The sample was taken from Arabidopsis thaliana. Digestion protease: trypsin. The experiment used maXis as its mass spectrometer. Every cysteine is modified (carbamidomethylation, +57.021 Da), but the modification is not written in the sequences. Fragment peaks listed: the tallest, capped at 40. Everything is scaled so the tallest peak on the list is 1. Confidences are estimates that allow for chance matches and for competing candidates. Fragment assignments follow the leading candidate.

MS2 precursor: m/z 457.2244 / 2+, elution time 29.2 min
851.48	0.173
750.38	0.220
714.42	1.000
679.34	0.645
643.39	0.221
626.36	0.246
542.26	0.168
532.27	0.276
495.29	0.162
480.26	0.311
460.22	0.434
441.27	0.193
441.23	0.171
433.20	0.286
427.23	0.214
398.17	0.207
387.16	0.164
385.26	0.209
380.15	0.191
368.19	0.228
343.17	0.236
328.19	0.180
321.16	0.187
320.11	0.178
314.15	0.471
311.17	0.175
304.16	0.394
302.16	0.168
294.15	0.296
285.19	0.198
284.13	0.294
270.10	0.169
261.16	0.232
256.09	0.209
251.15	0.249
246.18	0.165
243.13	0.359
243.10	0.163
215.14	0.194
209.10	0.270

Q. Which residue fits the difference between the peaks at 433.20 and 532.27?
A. That is a gap of 99.07, so it matches valine (V) (residue mass 99.07).

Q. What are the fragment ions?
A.
304.16  y2
433.20  y3
532.27  y4
679.34  y5
750.38  y6

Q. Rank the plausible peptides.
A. YAFVEER - firm, 99%